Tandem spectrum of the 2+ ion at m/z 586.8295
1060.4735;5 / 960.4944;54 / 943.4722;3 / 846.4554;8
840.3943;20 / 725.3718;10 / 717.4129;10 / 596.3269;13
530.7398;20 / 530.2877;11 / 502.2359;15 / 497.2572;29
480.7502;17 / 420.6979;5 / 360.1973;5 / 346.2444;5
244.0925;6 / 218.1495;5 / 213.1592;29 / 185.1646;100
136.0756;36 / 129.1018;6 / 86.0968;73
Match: LVNEEELKAK, high
Mods: none
Elemental formula: C51H89N13O18
Precursor mass error: -0.3 ppm
Cleavages seen: 6 of 9
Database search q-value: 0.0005
Source protein: ATP-dependent protease ATPase subunit HslU (hslU, Q88D27)
Residues: 233-242
Measured neutral mass: 1171.644 Da
Order taken from the database: E5-L7, A9-K10
Peak labels: 218.1495 y2 | 346.2444 y3 | 717.4129 y6 | 846.4554 y7 | 960.4944 y8 | 480.7502 y8 2+ | 530.2877 y9 2+ | 213.1592 b2 | 129.1018 y1-H2O | 943.4722 y8-NH3 | 185.1646 a2 | 244.0925 internal-NE | 86.0968 imm. L/I
Looks chimeric with: LGYDEVHNAR (2+, m/z 587.28): 360.1973 y3 | 497.2572 y4 | 596.3269 y5 | 725.3718 y6 | 840.3943 y7 | 1060.4735 y9

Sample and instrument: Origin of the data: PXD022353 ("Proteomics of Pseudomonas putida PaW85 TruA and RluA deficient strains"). Source species: Pseudomonas putida KT2440. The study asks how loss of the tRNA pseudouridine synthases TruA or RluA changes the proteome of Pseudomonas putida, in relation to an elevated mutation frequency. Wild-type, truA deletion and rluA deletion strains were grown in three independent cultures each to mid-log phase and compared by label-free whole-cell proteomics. The sample: strain: PaW85 (KT2440 isogenic); material: whole cells; genotype: wild type; medium: M9 glucose + casamino acids; time: mid-log phase. The protease here was trypsin. Instrument for these spectra: LTQ Orbitrap XL.